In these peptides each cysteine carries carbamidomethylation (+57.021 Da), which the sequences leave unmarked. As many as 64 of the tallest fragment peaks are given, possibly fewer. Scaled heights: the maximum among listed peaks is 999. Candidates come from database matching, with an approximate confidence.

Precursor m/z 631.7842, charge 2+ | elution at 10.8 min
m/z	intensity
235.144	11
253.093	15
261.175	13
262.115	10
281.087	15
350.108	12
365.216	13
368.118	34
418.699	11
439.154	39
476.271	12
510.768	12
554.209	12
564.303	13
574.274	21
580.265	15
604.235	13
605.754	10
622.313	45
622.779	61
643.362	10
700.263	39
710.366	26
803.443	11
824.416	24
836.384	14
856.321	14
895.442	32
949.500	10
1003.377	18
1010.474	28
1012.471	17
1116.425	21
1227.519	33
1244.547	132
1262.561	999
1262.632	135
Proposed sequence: DHDANFSSELK (prob. 99%)
Elemental formula: C53H79N15O21
Matched intensity: 71%
Bonds covered: 8 of 10
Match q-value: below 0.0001
Source protein: Midasin (MDN1, Q12019)
Protein positions: 3221-3231
Precursor neutral mass: 1261.554 Da
Order not fixed by the main ion series: S8-E9, L10-K11
Matched peaks:
| m/z | ion |
|---|---|
| 253.093 | b2 |
| 350.108 | b3-H2O |
| 368.118 | b3 |
| 439.154 | b4 |
| 476.271 | y4 |
| 574.274 | y10²⁺ |
| 622.779 | precursor-H2O²⁺ |
| 700.263 | b6 |
| 710.366 | y6 |
| 824.416 | y7 |
| 856.321 | b8-H2O |
| 895.442 | y8 |
| 1003.377 | b9 |
| 1010.474 | y9 |
| 1262.561 | precursor |

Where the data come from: The material is from Saccharomyces cerevisiae. Conditions of this sample: strain: BY4741; material: isolated vacuoles; genotype: vps35 deletion; time: stationary phase. The digest was prepared with trypsin. Spectra were acquired on timsTOF Pro.